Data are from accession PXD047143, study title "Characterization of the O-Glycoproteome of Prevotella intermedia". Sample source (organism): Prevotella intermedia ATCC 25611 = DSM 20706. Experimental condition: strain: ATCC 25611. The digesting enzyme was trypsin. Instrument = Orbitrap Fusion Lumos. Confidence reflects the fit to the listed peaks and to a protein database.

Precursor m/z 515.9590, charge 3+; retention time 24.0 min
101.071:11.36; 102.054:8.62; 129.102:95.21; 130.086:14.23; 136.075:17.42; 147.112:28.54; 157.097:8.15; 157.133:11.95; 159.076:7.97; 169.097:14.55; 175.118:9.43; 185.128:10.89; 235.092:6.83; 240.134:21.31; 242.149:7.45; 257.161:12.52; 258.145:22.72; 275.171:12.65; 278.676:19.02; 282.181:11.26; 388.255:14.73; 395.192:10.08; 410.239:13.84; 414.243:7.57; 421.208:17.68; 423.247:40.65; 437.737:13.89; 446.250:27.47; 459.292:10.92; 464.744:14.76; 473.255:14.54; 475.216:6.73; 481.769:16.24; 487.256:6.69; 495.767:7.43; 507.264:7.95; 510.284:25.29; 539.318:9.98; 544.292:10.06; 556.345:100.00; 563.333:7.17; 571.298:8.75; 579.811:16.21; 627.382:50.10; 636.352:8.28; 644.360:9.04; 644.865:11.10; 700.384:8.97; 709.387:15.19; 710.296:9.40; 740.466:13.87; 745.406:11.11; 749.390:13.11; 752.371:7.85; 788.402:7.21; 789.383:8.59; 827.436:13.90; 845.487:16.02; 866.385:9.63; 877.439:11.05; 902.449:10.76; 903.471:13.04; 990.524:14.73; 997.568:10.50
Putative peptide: KEYKEQIAPALQK
Estimated confidence: 99%
PTMs: none
Molecular formula: C70H116N18O21
Calculated monoisotopic mass: 1544.8562 Da
Mass error: -0.7 ppm
Bonds covered: 11 of 12
Protein match: Large ribosomal subunit protein uL5 (rplE, A0A0H5B2S4)
Protein positions: 8-20
Species: Prevotella intermedia
Precursor neutral mass: 1544.855 Da
Order not shown by the fragments: E5-Q6
Peak assignments:
101.071:11.36 <imm Q>; 102.054:8.62 <imm E>; 129.102:95.21 <y1-H2O>; 130.086:14.23 <y1-NH3>; 136.075:17.42 <imm Y>; 147.112:28.54 <y1>; 157.097:8.15 <?>; 157.133:11.95 <internal IA-CO>; 159.076:7.97 <?>; 169.097:14.55 <internal AP>; 175.118:9.43 <?>; 185.128:10.89 <internal IA>; 235.092:6.83 <?>; 240.134:21.31 <b2-H2O>; 242.149:7.45 <internal QI>; 257.161:12.52 <y2-H2O>; 258.145:22.72 <b2>; 275.171:12.65 <y2>; 278.676:19.02 <y5++>; 282.181:11.26 <internal IAP>; 388.255:14.73 <y3>; 395.192:10.08 <b6-NH3++>; 410.239:13.84 <internal QIAP>; 414.243:7.57 <?>; 421.208:17.68 <b3>; 423.247:40.65 <?>; 437.737:13.89 <?>; 446.250:27.47 <?>; 459.292:10.92 <y4>; 464.744:14.76 <?>; 473.255:14.54 <?>; 475.216:6.73 <?>; 481.769:16.24 <?>; 487.256:6.69 <b8-NH3++>; 495.767:7.43 <b8++>; 507.264:7.95 <?>; 510.284:25.29 <precursor-NH3+++>; 539.318:9.98 <y5-NH3>; 544.292:10.06 <b9++>; 556.345:100.00 <y5>; 563.333:7.17 <y10++>; 571.298:8.75 <b10-NH3++>; 579.811:16.21 <b10++>; 627.382:50.10 <y6>; 636.352:8.28 <b11++>; 644.360:9.04 <?>; 644.865:11.10 <y11++>; 700.384:8.97 <b12++>; 709.387:15.19 <y12++>; 710.296:9.40 <?>; 740.466:13.87 <y7>; 745.406:11.11 <?>; 749.390:13.11 <?>; 752.371:7.85 <?>; 788.402:7.21 <?>; 789.383:8.59 <b6-NH3>; 827.436:13.90 <?>; 845.487:16.02 <?>; 866.385:9.63 <?>; 877.439:11.05 <?>; 902.449:10.76 <?>; 903.471:13.04 <?>; 990.524:14.73 <b8>; 997.568:10.50 <y9>